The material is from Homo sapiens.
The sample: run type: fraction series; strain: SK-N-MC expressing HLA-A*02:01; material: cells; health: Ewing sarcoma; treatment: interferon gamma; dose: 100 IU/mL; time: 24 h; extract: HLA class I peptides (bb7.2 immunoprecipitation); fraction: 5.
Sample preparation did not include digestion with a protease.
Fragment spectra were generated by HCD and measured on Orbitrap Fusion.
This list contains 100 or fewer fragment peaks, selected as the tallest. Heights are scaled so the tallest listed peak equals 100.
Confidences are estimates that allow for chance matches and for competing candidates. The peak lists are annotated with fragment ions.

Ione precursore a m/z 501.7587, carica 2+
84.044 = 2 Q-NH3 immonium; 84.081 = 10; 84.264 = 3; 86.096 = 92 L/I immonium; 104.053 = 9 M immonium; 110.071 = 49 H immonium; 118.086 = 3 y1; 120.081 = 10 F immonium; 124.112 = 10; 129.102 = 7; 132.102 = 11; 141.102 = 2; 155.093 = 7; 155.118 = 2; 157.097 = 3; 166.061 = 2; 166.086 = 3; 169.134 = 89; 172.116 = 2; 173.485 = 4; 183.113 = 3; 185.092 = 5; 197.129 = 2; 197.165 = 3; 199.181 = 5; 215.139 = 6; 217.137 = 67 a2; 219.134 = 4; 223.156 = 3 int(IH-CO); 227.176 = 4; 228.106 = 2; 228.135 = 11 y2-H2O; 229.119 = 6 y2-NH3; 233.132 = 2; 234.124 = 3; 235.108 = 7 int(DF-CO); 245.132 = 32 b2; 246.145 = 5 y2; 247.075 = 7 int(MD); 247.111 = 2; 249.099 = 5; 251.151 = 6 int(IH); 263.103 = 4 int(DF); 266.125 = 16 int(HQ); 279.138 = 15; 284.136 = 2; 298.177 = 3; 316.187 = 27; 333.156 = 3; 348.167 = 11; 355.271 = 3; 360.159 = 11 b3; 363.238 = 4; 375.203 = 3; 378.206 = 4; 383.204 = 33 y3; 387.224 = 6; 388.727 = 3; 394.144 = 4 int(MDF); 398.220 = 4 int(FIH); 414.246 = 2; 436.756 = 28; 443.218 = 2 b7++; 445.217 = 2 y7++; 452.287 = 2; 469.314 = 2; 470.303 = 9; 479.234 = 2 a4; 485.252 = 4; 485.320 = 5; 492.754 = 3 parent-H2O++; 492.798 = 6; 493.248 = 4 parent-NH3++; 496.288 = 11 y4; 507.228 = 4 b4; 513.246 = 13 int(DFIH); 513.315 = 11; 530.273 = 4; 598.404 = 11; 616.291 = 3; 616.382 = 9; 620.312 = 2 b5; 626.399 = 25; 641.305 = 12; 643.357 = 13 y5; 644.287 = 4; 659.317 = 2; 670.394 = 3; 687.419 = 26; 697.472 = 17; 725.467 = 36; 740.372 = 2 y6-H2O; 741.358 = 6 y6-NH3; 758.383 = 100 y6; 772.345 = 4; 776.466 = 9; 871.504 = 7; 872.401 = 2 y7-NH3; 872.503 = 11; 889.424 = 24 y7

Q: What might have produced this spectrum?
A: LMDFIHQV [0.99]
Likely also present: KIINFAPSL (2+, m/z 501.80): 132.10 -> y1; 219.13 -> y2; 316.19 -> y3; 355.27 -> b3; 387.22 -> y4; 469.31 -> b4; 616.38 -> b5; 687.42 -> b6; 871.50 -> b8